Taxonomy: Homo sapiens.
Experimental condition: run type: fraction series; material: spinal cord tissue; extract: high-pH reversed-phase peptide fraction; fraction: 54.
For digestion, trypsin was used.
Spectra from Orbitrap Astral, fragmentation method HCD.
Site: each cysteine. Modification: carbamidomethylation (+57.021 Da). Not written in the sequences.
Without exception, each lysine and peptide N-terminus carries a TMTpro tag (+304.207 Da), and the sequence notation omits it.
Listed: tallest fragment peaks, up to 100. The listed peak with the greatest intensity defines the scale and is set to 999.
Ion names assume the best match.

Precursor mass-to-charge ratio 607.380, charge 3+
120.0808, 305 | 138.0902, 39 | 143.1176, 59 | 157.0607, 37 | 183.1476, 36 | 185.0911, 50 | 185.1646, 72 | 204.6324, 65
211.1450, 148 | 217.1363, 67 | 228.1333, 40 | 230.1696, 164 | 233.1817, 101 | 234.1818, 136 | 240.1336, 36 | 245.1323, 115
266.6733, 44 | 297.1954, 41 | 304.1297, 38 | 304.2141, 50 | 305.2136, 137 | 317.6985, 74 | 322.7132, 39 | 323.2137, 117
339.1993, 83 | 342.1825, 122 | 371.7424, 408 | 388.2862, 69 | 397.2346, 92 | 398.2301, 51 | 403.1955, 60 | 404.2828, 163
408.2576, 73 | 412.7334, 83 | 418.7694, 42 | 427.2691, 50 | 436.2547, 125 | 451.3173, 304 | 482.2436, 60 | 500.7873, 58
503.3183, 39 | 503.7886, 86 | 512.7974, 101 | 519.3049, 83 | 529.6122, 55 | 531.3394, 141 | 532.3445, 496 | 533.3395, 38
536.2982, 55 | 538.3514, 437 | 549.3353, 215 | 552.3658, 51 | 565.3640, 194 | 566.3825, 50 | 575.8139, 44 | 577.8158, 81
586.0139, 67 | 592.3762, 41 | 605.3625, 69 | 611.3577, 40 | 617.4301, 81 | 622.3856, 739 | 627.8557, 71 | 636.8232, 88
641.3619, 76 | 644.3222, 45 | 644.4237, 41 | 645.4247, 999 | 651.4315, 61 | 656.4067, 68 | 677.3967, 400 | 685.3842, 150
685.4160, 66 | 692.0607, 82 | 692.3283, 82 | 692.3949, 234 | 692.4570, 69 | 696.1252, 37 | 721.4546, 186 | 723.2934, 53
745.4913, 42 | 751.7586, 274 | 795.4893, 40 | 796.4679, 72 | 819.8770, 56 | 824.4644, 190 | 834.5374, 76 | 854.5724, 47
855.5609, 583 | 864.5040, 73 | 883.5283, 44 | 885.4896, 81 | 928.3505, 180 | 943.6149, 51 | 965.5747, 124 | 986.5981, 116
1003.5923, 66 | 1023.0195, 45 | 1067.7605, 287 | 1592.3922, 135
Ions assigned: y1 451.3173, y2 565.3640, y3 622.3856, y4 721.4546, y5 834.5374, y6 965.5747, b1 404.2828, b2 532.3445, b3 645.4247, b5 855.5609, b6 986.5981, y3-NH3 605.3625, a3 617.4301, int(PIM) 342.1825, int(PIMLVG) 611.3577, intact tag 305.2136
Putative peptide: VQIPIMLVGNK
Confidence in the match: 99%
Other contenders: none
Elemental formula: C71[13C]14H148N16[15N]4O20S; Monoisotopic mass: 1819.1251 Da; Explained intensity: 36%; Cleavages seen: 9 of 10; Organism: Homo sapiens; Stretches of unproven order: P4-I5